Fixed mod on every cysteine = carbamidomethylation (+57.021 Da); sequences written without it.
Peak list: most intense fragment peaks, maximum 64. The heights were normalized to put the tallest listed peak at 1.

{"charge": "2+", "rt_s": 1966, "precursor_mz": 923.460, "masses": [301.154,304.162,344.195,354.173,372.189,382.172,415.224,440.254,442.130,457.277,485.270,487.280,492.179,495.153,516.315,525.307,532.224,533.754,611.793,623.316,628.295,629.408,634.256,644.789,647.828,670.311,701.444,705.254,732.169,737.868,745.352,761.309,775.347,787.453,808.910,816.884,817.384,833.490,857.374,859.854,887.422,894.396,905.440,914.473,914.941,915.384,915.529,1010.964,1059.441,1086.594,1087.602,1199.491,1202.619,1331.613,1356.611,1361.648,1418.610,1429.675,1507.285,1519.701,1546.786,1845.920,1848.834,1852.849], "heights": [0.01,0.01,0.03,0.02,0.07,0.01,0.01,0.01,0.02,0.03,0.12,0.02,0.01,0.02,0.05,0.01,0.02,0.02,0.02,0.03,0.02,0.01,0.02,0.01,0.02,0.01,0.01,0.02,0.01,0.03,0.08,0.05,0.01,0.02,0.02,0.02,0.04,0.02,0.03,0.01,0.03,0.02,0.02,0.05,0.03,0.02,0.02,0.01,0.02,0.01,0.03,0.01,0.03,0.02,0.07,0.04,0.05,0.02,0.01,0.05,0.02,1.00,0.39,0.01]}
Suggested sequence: TGAAAICN[+0.9840]GGGGASAIVIER (almost certain)
PTMs: deamidation on N8
Molecular formula: C75H128N24O28S
Theoretical neutral mass: 1844.9051 Da
Explained intensity: 52%
Bond coverage: 11 of 19
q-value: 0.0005
Observed mass: 1844.905 Da
Order not shown by the fragments: T1-A3, C7-N8, G12-A13, S14-A15, E19-R20
Fragment matches: 301.154 = b4 | 304.162 = y2 | 344.195 = a5 | 354.173 = b5-18 | 372.189 = b5 | 457.277 = a6 | 485.270 = b6 | 516.315 = y4 | 629.408 = y5 | 737.868 = y15(2+) | 808.910 = y17(2+) | 914.941 = parent-17(2+) | 915.529 = y9 | 1059.441 = b13 | 1086.594 = y12 | 1361.648 = y14 | 1429.675 = b17 | 1845.920 = parent

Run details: Species: Flavobacterium johnsoniae. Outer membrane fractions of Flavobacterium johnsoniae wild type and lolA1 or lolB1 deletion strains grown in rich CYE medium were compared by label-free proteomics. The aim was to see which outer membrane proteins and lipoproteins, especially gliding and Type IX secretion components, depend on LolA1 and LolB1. Protein cleavage by trypsin. Acquisition was done on timsTOF Pro.